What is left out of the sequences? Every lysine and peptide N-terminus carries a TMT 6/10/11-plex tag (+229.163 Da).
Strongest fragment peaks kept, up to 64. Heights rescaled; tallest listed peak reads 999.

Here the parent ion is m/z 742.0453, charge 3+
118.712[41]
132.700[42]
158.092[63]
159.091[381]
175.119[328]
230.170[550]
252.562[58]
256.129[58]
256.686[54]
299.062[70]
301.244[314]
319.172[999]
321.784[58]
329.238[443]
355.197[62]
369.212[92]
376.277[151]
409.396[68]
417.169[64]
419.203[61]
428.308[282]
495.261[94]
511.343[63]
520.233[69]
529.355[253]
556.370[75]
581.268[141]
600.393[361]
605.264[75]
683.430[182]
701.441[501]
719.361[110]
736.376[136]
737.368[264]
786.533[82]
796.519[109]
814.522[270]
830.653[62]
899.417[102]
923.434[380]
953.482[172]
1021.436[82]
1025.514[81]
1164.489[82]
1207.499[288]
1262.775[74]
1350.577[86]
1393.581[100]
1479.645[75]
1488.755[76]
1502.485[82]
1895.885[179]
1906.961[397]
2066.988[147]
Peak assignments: 175.119 y1, 319.172 y3, 581.268 y5, 737.368 y6, 923.434 y8, 1895.885 y17, 329.238 b1, 428.308 b2, 529.355 b3, 600.393 b4, 701.441 b5, 814.522 b6, 953.482 b15++, 1025.514 b17++, 158.092 y1-NH3, 417.169 y4-NH3, 719.361 y6-H2O, 1021.436 y9-NH3, 1207.499 y11-NH3, 1393.581 y12-NH3, 511.343 b3-H2O, 683.430 b5-H2O, 796.519 b6-H2O, 301.244 a1, 786.533 a6, 736.376 precursor-NH3+++, 419.203 int(DRF), 159.091 immonium W, 230.170 whole tag
Match: VVTATLWGEDADRFDGSR (prob. 99%)
Formula: C94[13C]4H151N26[15N]O32 | Share of listed intensity explained: 76% | Bonds covered: 11 of 17 | Taxon: Canis lupus | Measured neutral mass: 2223.114 Da

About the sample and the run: Source organism: Canis lupus familiaris. The sample: strain: MDCK-II. The peptides come from proteins digested with trypsin. These spectra were measured on Orbitrap Fusion Lumos.